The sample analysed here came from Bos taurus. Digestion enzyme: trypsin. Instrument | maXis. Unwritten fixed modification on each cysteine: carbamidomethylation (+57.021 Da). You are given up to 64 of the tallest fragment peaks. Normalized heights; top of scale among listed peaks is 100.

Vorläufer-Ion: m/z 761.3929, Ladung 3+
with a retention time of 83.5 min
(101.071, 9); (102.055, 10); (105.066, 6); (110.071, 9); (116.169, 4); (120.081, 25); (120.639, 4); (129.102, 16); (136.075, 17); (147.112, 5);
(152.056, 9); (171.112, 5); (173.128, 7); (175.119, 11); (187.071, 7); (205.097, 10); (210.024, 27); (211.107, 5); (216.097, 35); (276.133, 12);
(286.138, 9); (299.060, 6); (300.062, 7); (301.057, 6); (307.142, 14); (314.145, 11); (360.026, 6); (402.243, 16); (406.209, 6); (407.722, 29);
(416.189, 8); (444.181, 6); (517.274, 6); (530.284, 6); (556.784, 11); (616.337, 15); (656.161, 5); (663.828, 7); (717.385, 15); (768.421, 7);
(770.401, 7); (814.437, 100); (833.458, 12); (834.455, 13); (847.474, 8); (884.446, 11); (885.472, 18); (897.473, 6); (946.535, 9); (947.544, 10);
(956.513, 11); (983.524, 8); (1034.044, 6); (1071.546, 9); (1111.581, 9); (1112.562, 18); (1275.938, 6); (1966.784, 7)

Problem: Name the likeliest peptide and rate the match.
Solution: {"SQLGDRLNVEVDAAPTVDLNR": "secure, 99%"}

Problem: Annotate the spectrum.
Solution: 175.119 -> y1, 402.243 -> y3, 517.274 -> y4, 616.337 -> y5, 717.385 -> y6, 814.437 -> y7, 407.722 -> y7^2, 885.472 -> y8, 956.513 -> y9, 1071.546 -> y10, 1034.044 -> y19^2, 216.097 -> b2, 770.401 -> b7, 884.446 -> b8, 983.524 -> b9, 1112.562 -> b10, 556.784 -> b10^2, 663.828 -> b12^2, 171.112 -> int. LG, 187.071 -> int. DA, 286.138 -> int. LGD, 101.071 -> imm Q, 102.055 -> imm E

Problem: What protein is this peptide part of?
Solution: Keratin 31 (KRT31, A0AAF6DLG1), residues 235 to 255; number of other genes with the same peptide: 3.

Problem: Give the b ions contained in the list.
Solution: b2, b7, b8, b9, b10 and b12.

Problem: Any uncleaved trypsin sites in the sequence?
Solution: Yes, 1; the enzyme did not cut after R6.

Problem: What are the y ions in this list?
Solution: y1, y3, y4, y5, y6, y7, y8, y9, y10 and y19.